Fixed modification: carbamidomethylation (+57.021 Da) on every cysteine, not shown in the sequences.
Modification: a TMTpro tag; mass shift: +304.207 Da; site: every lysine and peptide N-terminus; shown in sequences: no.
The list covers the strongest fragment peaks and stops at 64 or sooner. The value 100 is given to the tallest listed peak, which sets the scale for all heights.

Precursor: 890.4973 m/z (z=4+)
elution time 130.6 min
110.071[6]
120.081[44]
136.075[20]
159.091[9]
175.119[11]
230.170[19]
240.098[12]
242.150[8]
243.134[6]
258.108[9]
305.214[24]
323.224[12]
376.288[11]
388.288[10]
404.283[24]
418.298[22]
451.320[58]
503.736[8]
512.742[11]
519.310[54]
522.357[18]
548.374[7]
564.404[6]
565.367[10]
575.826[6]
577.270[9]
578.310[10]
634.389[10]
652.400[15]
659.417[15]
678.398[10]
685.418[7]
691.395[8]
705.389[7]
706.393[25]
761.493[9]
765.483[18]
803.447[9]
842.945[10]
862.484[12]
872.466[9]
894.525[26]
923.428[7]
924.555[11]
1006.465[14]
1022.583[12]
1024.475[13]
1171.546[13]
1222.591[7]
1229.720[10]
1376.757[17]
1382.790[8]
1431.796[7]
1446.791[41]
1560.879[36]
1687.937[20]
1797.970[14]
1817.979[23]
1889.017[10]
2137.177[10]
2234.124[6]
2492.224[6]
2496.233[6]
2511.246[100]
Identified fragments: {"175.119": "y1", "842.945": "y12²⁺", "1797.970": "y13", "418.298": "b1", "565.367": "b2", "652.400": "b3", "765.483": "b4", "894.525": "b5", "1022.583": "b6", "634.389": "b3-H2O", "120.081": "immonium F", "305.214": "whole tag"}
Interpretation: LFSLEQQASILQVLNTASDKELEAFR [high, 90%]
PTMs: only the fixed ones
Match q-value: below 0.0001
From protein: Transcription elongation factor, mitochondrial (Tefm, Q5SSK3)
Species: Mus musculus
Neutral mass: 3557.960 Da
Residues whose order the peaks leave open: Q7-V13, N15-F25

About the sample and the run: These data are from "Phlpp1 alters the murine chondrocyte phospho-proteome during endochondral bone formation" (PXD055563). The biological material was derived from Mus musculus. Digest: trypsin. Instrument for these spectra: Orbitrap Fusion Lumos.